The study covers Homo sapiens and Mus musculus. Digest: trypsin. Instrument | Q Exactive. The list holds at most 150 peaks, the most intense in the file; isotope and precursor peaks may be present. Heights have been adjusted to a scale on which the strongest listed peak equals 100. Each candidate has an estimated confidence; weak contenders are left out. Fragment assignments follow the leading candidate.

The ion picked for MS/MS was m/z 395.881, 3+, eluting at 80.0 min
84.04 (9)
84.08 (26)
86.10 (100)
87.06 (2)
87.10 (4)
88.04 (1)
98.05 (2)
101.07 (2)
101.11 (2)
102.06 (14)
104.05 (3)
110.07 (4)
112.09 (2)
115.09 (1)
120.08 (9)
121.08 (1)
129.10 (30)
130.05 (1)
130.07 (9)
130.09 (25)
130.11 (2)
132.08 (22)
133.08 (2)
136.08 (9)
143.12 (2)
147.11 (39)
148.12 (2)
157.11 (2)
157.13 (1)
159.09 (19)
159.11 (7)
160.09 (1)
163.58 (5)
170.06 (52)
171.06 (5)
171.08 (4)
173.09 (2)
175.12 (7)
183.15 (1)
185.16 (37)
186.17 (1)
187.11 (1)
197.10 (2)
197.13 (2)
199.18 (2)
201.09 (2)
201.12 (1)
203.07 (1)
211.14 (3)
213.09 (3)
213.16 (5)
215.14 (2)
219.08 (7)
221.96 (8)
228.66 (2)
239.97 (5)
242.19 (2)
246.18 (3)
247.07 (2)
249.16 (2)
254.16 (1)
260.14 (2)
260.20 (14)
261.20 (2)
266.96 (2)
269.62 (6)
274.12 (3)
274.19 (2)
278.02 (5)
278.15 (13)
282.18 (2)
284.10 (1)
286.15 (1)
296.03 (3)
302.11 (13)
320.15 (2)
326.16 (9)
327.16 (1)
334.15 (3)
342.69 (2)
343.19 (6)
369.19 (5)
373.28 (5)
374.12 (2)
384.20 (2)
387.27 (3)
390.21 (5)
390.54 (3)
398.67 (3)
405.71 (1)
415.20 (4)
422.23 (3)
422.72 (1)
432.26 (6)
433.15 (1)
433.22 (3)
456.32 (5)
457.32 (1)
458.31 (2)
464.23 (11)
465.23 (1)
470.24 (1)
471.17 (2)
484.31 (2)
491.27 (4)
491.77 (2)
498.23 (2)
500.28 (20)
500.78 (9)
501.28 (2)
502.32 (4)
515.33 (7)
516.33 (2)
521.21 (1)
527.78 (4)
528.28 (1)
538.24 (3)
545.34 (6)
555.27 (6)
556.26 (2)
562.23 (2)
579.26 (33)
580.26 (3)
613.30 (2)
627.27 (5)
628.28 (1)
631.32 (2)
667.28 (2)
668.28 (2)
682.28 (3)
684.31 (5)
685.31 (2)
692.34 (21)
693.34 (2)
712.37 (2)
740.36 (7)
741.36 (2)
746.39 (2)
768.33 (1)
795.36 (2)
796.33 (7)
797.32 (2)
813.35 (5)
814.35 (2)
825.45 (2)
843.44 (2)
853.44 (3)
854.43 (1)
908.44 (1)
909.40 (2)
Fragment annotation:
147.11 y1+ +K
260.20 y2+ +L
373.28 y3+ +I
502.32 y4+ +E
746.39 y6+ +DE
843.44 y7+ +P
422.23 y7++
500.28 y8++ +R
343.19 b2+ +WR
555.27 b4+ +PD
684.31 b5+ +E
813.35 b6+ +E
129.10 y1-H2O+
130.09 y1-NH3+
242.19 y2-H2O+
484.31 y4-H2O+
491.27 y8-H2O++
326.16 b2-NH3+
163.58 b2-NH3++
538.24 b4-NH3+
269.62 b4-NH3++
667.28 b5-NH3+
334.15 b5-NH3++
796.33 b6-NH3+
398.67 b6-NH3++
909.40 b7-NH3+
390.21 precursor-NH3+++
369.19 internal RPD
374.12 internal DEE
471.17 internal PDEE
498.23 internal RPDE
84.04 immonium E-H2O
84.08 immonium K-NH3
86.10 immonium L/I
88.04 immonium D
101.11 immonium K
102.06 immonium E
112.09 immonium R-NH3
159.09 immonium W
87.10 immonium L/I isotope
148.12 y1+ isotope
160.09 immonium W isotope
261.20 y2+ isotope
327.16 b2-NH3+ isotope
390.54 precursor-NH3+++ isotope
422.72 y7++ isotope
491.77 y8-H2O++ isotope
500.78 y8++ isotope
501.28 y8++ 2nd isotope
685.31 b5+ isotope
814.35 b6+ isotope
Proposed sequence: WRPDEEILK
Estimated probability: 0.99
Monoisotopic mass: 1184.6190 Da; Intensity explained: 48%; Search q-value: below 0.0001; Source protein: RNA-binding protein RO60 (RO60, P10155); Position in protein: 343-351; Precursor neutral mass: 1184.621 Da; Stretches of unproven order: none